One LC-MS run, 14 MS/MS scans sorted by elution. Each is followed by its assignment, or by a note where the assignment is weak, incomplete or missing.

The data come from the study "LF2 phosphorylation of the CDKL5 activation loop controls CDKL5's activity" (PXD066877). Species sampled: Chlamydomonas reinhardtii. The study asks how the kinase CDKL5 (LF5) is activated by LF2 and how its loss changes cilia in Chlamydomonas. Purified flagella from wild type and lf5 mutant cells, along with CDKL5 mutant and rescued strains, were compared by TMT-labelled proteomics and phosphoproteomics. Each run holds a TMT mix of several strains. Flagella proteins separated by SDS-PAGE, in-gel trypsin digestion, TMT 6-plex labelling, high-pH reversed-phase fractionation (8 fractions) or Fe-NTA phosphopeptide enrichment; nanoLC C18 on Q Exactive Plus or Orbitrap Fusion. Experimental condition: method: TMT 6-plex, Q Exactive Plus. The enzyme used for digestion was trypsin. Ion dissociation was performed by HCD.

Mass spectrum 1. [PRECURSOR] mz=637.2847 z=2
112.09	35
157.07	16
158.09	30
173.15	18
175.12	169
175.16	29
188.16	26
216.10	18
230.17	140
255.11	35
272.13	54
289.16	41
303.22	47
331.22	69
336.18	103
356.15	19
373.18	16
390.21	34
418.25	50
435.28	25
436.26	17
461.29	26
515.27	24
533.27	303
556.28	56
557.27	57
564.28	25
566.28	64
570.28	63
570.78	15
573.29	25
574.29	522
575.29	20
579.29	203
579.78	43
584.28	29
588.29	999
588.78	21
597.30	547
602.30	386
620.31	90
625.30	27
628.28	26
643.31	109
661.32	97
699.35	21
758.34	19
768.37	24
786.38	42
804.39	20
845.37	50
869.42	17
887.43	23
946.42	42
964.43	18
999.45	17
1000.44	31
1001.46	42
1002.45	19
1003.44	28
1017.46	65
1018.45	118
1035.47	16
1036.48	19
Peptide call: (+229.16)-TSDS(+79.97)PSTNR (99%)
Precursor mass error: -0.1 ppm; From protein: Serine/threonine-protein phosphatase (CHLRE_01g050850v5, A0A2K3E839); Location: 431-439
Assigned peaks:
ion	m/z
imm(R-NH3)	112.09
y1-NH3	158.09
y1	175.12
internal TN	216.10
whole tag	230.17
y2-NH3	272.13
y2	289.16
a1	303.22
b1	331.22
y3-NH3	373.18
y3	390.21
b2	418.25
b3-H2O	515.27
b3	533.27
y5-H2O	556.28
y5-NH3	557.27
y5	574.29
precursor-H3PO4^2	588.29
b4-H3PO4	602.30
precursor-H2O^2	628.28
y6-H3PO4	643.31
b5-H3PO4	699.35
y7-H3PO4	758.34
b6-H3PO4	786.38
y8-H3PO4	845.37
b7-H3PO4	887.43
b8-H3PO4	1001.46

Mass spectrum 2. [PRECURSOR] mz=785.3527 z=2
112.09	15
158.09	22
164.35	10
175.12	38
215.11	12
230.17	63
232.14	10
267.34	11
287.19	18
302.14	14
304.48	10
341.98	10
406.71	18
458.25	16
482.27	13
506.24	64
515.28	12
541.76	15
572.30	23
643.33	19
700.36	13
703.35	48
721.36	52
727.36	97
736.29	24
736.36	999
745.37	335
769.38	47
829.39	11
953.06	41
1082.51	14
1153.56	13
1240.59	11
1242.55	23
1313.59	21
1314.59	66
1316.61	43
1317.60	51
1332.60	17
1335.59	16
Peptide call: (+229.16)-GGGGGGAGS(+79.97)AGGGAASGR (99%)
Precursor mass error: +0.8 ppm; From protein: Uncharacterized protein (CHLRE_03g204241v5, A0A2K3DZP0); Location: 326-343
Assigned peaks:
ion	m/z
imm(R-NH3)	112.09
y1-NH3	158.09
y1	175.12
y2-NH3	215.11
whole tag	230.17
y2	232.14
b1	287.19
y3-NH3	302.14
b4	458.25
b5	515.28
b6	572.30
b7	643.33
b8	700.36
y9	703.35
precursor-H3PO4^2	736.36
b9-H3PO4	769.38
y11-H3PO4	829.39
b14-H3PO4	1082.51
b15-H3PO4	1153.56
b16-H3PO4	1240.59

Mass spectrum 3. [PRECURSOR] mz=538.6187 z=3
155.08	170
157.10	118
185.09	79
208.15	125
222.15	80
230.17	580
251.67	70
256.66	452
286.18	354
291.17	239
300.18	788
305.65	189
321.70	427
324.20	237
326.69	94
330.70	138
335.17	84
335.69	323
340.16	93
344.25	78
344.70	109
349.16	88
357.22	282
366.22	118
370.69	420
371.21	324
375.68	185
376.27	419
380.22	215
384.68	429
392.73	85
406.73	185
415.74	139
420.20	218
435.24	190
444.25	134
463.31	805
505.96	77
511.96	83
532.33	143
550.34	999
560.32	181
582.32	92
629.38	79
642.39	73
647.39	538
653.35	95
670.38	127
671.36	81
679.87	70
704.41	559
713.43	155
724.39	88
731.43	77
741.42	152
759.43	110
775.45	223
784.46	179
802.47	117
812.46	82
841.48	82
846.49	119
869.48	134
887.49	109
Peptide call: (+229.16)-RGS(+79.97)SAAAGPSSK(+229.16) (98%)
Precursor mass error: +0.2 ppm; From protein: Flagellar associated protein (CHLRE_16g654150v5, A0A2K3CT22); Location: 67-78
Assigned peaks:
ion	m/z
internal GP	155.08
internal PS-CO	157.10
internal PS	185.09
b2^2	222.15
whole tag	230.17
b3-H3PO4^2	256.66
b4-H3PO4^2	300.18
b3^2	305.65
y4^2	324.20
b5-H3PO4^2	335.69
b4-H2O^2	340.16
b4^2	349.16
b6-H3PO4^2	371.21
b5-H2O^2	375.68
y1	376.27
b5^2	384.68
b7-H3PO4^2	406.73
b6^2	420.20
b8-H3PO4^2	435.24
y2	463.31
precursor-H3PO4^3	505.96
y3-H2O	532.33
y3	550.34
y4-H2O	629.38
y4	647.39
b5-H3PO4	670.38
y5	704.41
b6-H3PO4	741.42
y6	775.45
b7-H3PO4	812.46
y7	846.49
b8-H3PO4	869.48

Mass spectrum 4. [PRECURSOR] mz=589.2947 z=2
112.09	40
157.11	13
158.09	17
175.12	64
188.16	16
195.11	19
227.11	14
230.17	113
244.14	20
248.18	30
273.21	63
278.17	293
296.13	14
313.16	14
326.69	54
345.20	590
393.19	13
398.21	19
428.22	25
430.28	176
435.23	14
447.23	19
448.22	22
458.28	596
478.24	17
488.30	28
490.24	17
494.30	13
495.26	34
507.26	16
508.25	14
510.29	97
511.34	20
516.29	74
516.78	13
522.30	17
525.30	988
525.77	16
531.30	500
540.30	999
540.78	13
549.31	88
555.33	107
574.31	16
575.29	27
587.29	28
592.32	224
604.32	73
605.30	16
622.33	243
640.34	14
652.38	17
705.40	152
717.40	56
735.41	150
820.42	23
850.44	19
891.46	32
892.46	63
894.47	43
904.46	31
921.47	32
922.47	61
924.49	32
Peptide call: (+229.16)-DIPPPSS(+79.97)R (85%); (+229.16)-DIPPPS(+79.97)SR (15%)
Precursor mass error: +0.5 ppm; From protein: Uncharacterized protein (CHLRE_12g484900v5, A0A2K3D1R4); Location: 265-272
Assigned peaks for the first candidate:
ion	m/z
imm(R-NH3)	112.09
y1-H2O	157.11
y1-NH3	158.09
y1	175.12
internal PP	195.11
whole tag	230.17
y2-H3PO4	244.14
b1	345.20
y4-H3PO4	428.22
a2	430.28
b2	458.28
precursor-H3PO4^2	540.30
b3	555.33
y6-H3PO4	622.33
b4	652.38
y7-H3PO4	735.41

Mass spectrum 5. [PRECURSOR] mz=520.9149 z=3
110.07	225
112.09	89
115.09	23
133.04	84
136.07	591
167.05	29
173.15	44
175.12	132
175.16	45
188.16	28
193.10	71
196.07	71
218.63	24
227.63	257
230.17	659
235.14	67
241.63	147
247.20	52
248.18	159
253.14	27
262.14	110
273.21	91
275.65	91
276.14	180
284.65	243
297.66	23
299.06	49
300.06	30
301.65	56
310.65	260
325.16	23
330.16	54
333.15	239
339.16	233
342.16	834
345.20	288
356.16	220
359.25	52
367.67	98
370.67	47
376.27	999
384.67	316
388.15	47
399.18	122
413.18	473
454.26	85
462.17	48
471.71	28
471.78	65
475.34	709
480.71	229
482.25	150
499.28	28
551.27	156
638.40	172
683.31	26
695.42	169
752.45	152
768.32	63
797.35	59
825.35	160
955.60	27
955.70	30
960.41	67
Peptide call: (+229.16)-DHS(+79.97)C(+57.02)GGYVK(+229.16) (99%)
Precursor mass error: +1.2 ppm; From protein: Fungal lipase-type domain-containing protein (CHLRE_09g390615v5, A0A2K3DE56); Location: 462-470
Assigned peaks:
ion	m/z
imm(H)	110.07
imm(C(cam))	133.04
imm(Y)	136.07
whole tag	230.17
b2^2	241.63
b3-H3PO4^2	276.14
b1	345.20
b4-H3PO4^2	356.16
y1-NH3	359.25
y1	376.27
b5-H3PO4^2	384.67
b6-H3PO4^2	413.18
a2	454.26
b6^2	462.17
y2	475.34
b2	482.25
b3-H3PO4	551.27
y3	638.40
y4	695.42
y5	752.45
b5-H3PO4	768.32
b6-H3PO4	825.35

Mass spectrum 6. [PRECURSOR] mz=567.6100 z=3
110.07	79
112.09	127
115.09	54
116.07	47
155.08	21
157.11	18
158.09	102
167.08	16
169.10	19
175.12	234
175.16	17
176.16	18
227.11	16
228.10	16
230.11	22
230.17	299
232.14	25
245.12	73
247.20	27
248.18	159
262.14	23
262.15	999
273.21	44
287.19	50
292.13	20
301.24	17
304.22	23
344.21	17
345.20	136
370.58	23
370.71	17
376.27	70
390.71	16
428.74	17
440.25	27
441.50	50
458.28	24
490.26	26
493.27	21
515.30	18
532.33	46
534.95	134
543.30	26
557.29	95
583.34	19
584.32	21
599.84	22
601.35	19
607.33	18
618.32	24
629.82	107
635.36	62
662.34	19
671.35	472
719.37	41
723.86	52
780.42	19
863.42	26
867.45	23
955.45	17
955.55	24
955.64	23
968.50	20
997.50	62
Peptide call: (+229.16)-DLGS(+79.97)RGSTQLDSR (98%)
Precursor mass error: -0.7 ppm; From protein: Uncharacterized protein (CHLRE_03g185150v5, A8IRJ4); Location: 111-123
Assigned peaks:
ion	m/z
imm(R-NH3)	112.09
y1-H2O	157.11
y1-NH3	158.09
y1	175.12
internal TQ	230.11
whole tag	230.17
y2-NH3	245.12
y2	262.15
b1	345.20
b5-H3PO4^2	370.71
b2	458.28
y4	490.26
b8-H3PO4^2	493.27
b3	515.30
precursor-H3PO4^3	534.95
b9-H3PO4^2	557.29
b4-H3PO4	584.32
y5	618.32
y12-H3PO4^2	629.82
b11-H3PO4^2	671.35
y6	719.37
y8	863.42

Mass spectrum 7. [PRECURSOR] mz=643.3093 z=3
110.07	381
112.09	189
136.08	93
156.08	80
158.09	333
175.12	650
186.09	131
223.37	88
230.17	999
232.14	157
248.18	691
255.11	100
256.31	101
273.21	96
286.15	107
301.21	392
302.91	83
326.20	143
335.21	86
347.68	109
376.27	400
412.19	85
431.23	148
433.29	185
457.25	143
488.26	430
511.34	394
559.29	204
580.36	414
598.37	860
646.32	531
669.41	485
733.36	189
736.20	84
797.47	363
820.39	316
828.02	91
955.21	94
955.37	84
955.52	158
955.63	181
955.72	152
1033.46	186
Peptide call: (+229.16)-APLSAQGSS(+79.97)SSSAGGAAGR (50%); (+229.16)-APLSAQGS(+79.97)SSSSAGGAAGR (45%)
From protein: Peptidase S9 prolyl oligopeptidase catalytic domain-containing protein (CHLRE_16g676500v5, A0A2K3CVC6); Location: 747-765
Assigned peaks for the first candidate:
ion	m/z
imm(R-NH3)	112.09
y1-NH3	158.09
y1	175.12
internal QG	186.09
whole tag	230.17
y2	232.14
a1	273.21
y3-NH3	286.15
b1	301.21
y5	431.23
y6	488.26
b3	511.34
y7	559.29
b4-H2O	580.36
b4	598.37
y8	646.32
b5	669.41
y9	733.36
b6	797.47
y10	820.39
y13-H3PO4	1033.46

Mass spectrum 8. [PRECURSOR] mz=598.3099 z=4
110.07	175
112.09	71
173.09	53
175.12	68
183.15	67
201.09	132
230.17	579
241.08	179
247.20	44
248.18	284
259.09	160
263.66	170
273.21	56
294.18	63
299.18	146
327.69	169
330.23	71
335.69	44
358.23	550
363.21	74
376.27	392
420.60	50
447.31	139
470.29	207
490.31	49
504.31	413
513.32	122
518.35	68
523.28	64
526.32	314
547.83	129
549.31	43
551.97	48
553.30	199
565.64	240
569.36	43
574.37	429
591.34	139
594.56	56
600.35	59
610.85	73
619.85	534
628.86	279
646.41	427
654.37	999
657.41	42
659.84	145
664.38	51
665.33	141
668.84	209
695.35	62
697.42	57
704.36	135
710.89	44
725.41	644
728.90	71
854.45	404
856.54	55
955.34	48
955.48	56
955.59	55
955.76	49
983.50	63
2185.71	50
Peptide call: (+229.16)-QPAAGAEEAGSSPPRT(+79.97)PTK(+229.16) (95%)
Precursor mass error: +2.5 ppm; From protein: Flagellar associated protein (CHLRE_12g497450v5, A0A2K3D3H6); Location: 485-503
Assigned peaks:
ion	m/z
imm(R-NH3)	112.09
internal AE-CO	173.09
internal AE	201.09
whole tag	230.17
internal EE-H2O	241.08
internal EE	259.09
a1	330.23
b1	358.23
y1	376.27
y7-H3PO4^2	504.31
b3	526.32
y8-H3PO4^2	547.83
y7^2	553.30
y3	574.37
y9-H3PO4^2	591.34
y10-H3PO4^2	619.85
b5	654.37
y4-H3PO4	657.41
y10-H2O^2	659.84
y10^2	668.84
y11-H2O^2	695.35
a6	697.42
y11^2	704.36
b6	725.41
b7	854.45
b8	983.50

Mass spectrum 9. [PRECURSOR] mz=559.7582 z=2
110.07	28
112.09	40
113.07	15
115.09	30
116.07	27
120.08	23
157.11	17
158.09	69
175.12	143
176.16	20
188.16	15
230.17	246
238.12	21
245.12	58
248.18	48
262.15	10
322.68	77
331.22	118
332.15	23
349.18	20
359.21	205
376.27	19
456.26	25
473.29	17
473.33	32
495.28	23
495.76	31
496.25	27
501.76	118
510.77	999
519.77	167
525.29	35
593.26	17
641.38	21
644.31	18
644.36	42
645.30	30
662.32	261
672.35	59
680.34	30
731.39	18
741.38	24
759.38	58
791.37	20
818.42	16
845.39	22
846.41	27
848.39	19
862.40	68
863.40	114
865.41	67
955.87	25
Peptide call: (+229.16)-EPS(+79.97)FSSR (99%)
Precursor mass error: +0.9 ppm; From protein: Nephrocystin 3-like N-terminal domain-containing protein (CHLRE_03g159350v5, A0A2K3DW96); Location: 227-233
Assigned peaks:
ion	m/z
imm(R-NH3)	112.09
imm(F)	120.08
y1-H2O	157.11
y1-NH3	158.09
y1	175.12
whole tag	230.17
y2-NH3	245.12
y2	262.15
a1	331.22
y3-NH3	332.15
y3	349.18
b1	359.21
b2	456.26
y4	496.25
precursor-H3PO4^2	510.77
b3-H3PO4	525.29
y6-H3PO4	662.32
b4-H3PO4	672.35
b5-H3PO4	759.38
b6-H3PO4	846.41

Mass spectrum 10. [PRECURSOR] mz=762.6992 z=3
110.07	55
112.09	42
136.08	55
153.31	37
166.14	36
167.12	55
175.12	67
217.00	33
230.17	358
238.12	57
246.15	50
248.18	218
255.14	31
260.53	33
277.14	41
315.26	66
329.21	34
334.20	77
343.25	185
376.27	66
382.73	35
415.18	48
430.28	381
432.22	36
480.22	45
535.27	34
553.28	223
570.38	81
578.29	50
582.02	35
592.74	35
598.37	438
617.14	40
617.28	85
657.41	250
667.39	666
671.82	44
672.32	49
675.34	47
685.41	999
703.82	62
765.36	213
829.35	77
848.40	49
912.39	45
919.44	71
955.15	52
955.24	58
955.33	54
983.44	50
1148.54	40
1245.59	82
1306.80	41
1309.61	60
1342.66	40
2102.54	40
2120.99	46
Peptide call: (+229.16)-ISPASPPPSAAAT(+79.97)PDHSM(+15.99)AR (98%)
Precursor mass error: +1.9 ppm; From protein: Ion transport domain-containing protein (CHLRE_09g397142v5, A0A2K3DEN8); Location: 1579-1598
Assigned peaks:
ion	m/z
imm(H)	110.07
imm(R-NH3)	112.09
y1	175.12
whole tag	230.17
y2	246.15
a1	315.26
b1	343.25
y7^2	415.18
b2	430.28
y4	480.22
y5-CH4SO	553.28
a4	570.38
b4	598.37
y5	617.28
a5	657.41
b5-H2O	667.39
b5	685.41
y14-H3PO4^2	703.82
y7-CH4SO	765.36
y7	829.35
y8-H3PO4	912.39
y9-H3PO4	983.44

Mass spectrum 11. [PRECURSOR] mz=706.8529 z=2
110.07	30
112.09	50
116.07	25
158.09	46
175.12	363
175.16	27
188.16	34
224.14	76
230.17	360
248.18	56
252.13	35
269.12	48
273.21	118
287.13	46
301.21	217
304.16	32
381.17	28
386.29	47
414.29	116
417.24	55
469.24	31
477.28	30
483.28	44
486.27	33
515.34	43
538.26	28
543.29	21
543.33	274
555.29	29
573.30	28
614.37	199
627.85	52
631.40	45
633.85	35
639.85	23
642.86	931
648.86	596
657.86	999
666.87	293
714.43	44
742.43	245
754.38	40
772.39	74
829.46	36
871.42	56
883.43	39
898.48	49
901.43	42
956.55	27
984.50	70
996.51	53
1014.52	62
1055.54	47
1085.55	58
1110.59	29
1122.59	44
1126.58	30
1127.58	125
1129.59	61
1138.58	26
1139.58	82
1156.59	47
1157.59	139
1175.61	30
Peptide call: (+229.16)-ALEAQSS(+79.97)LER (98%)
Precursor mass error: +0.1 ppm; From protein: Uncharacterized protein (CHLRE_03g144544v5, A0A2K3DV43); Location: 527-536
Assigned peaks:
ion	m/z
imm(R-NH3)	112.09
y1-NH3	158.09
y1	175.12
whole tag	230.17
a1	273.21
y2-NH3	287.13
b1	301.21
y2	304.16
a2	386.29
b2	414.29
y3	417.24
y4-H3PO4	486.27
a3	515.34
b3	543.33
y5-H3PO4	573.30
b4	614.37
precursor-H3PO4^2	657.86
a5	714.43
b5	742.43
y7-H3PO4	772.39
b6	829.46
b7-H3PO4	898.48
y8-H3PO4	901.43
y9-H3PO4	1014.52

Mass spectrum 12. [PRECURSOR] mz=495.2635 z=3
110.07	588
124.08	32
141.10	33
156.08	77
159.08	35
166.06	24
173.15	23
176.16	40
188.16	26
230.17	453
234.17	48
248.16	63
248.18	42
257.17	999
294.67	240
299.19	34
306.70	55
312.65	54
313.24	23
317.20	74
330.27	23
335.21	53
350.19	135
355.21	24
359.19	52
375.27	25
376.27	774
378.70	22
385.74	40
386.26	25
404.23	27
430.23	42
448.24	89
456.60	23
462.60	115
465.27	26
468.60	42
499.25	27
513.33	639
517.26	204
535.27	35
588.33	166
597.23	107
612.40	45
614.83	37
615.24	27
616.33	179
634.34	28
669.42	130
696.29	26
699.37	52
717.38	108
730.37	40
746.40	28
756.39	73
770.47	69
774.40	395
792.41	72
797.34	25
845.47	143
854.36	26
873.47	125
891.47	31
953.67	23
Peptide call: (+229.16)-SMS(+79.97)VTGVHK(+229.16) (85%); (+229.16)-S(+79.97)MSVTGVHK(+229.16) (10%)
Precursor mass error: +1.0 ppm; From protein: Serine/threonine-protein phosphatase (CHLRE_01g050850v5, A0A2K3E829); Location: 518-526
Assigned peaks for the first candidate:
ion	m/z
imm(H)	110.07
internal TG	159.08
whole tag	230.17
y2^2	257.17
y3^2	306.70
b1	317.20
y4^2	335.21
y1	376.27
y5^2	385.74
b2-H2O	430.23
b2	448.24
precursor-H3PO4^3	462.60
y2	513.33
b3-H3PO4	517.26
b3-H2O	597.23
y3	612.40
b3	615.24
b4-H3PO4	616.33
y4	669.42
b4-H2O	696.29
b5-H3PO4	717.38
y5	770.47
b6-H3PO4	774.40
b5-H2O	797.34
b6-H2O	854.36
b7-H3PO4	873.47

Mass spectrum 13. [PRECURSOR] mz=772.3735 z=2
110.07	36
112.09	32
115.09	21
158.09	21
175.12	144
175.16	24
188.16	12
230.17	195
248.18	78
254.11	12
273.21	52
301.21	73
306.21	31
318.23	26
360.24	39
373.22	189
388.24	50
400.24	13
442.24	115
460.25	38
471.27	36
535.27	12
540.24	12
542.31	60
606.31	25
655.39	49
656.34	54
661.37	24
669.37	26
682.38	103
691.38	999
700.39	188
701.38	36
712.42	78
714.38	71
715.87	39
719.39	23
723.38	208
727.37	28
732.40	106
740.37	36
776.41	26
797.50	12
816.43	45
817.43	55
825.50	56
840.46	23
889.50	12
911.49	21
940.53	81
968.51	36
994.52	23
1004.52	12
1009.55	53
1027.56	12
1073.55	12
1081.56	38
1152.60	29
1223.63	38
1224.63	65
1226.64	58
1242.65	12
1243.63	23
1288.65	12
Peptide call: (+229.16)-ASM(+15.99)ALGIDS(+79.97)PTR (99%)
Precursor mass error: +0.5 ppm; From protein: Uncharacterized protein (CHLRE_03g174800v5, A0A2K3DXC2); Location: 624-635
Assigned peaks:
ion	m/z
imm(R-NH3)	112.09
y1-NH3	158.09
y1	175.12
whole tag	230.17
a1	273.21
b1	301.21
a2	360.24
y3	373.22
b2	388.24
y4-H3PO4	442.24
b3-CH4SO	471.27
b3	535.27
b4-CH4SO	542.31
b4	606.31
b5-CH4SO	655.39
b5-H2O	701.38
b6-CH4SO	712.42
b5	719.39
precursor-H3PO4^2	723.38
y7-H3PO4	727.37
precursor-CH4SO^2	740.37
b6	776.41
b7-CH4SO	825.50
y8-H3PO4	840.46
b7	889.50
y9-H3PO4	911.49
b8-CH4SO	940.53
b8	1004.52
b9-H3PO4	1073.55

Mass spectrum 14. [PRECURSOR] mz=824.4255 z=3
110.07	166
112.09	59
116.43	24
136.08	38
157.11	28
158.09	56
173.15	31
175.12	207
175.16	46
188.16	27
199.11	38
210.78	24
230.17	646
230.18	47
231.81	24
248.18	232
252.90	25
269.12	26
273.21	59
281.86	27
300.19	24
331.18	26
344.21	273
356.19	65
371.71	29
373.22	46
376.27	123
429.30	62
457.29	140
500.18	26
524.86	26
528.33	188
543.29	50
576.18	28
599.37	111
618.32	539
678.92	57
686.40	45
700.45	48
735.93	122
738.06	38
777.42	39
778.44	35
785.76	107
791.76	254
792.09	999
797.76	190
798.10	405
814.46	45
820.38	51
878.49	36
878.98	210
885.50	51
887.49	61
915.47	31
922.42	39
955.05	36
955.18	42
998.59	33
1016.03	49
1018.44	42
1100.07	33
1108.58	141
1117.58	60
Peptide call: (+229.16)-NLAASQALK(+229.16)DT(+79.97)SDGTSPTR (90%); (+229.16)-NLAASQALK(+229.16)DTS(+79.97)DGTSPTR (5%)
Precursor mass error: +3.1 ppm; From protein: Uncharacterized protein (CHLRE_02g095149v5, A0A2K3E1X6); Location: 39-57
Assigned peaks for the first candidate:
ion	m/z
imm(R-NH3)	112.09
y1-H2O	157.11
y1-NH3	158.09
y1	175.12
whole tag	230.17
b1	344.21
y3-NH3	356.19
y3	373.22
a2	429.30
b2	457.29
b3	528.33
y5-H2O	543.29
b4	599.37
y6	618.32
b5	686.40
b10^2	735.93
precursor-H3PO4^3	791.76
b6	814.46
y8	820.38
b13-H3PO4^2	878.49
b7	885.50
b8	998.59
y10-H3PO4	1018.44
b18-H3PO4^2	1100.07